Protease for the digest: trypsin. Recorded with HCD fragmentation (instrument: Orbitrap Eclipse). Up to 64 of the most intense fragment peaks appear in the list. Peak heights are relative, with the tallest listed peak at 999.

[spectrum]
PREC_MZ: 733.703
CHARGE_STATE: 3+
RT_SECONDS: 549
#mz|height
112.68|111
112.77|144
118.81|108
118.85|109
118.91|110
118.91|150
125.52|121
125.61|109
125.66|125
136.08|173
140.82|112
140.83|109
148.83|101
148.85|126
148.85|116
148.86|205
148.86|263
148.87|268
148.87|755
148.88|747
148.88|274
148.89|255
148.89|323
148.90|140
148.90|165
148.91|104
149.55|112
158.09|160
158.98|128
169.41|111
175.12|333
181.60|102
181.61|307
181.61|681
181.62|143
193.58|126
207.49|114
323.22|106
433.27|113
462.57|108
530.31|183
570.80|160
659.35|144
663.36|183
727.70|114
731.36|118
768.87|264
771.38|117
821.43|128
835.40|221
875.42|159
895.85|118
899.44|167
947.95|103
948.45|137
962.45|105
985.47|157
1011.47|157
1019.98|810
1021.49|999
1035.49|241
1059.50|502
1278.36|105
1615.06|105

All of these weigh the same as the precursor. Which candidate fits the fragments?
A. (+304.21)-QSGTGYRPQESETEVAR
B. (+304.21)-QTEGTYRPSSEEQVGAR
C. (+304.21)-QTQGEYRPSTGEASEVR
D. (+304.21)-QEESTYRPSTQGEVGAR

Which one? B, (+304.21)-QTEGTYRPSSEEQVGAR.

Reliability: 99%
Peak annotations: 136.08 [imm(Y)], 158.09 [y1-NH3], 175.12 [y1], 433.27 [b1], 530.31 [y5], 570.80 [b7^2], 659.35 [y6], 663.36 [b3], 727.70 [parent-H2O^3], 731.36 [y13-H2O^2], 768.87 [y14^2], 821.43 [b5], 835.40 [b12^2], 875.42 [y8], 899.44 [b13^2], 962.45 [y9], 1059.50 [y10]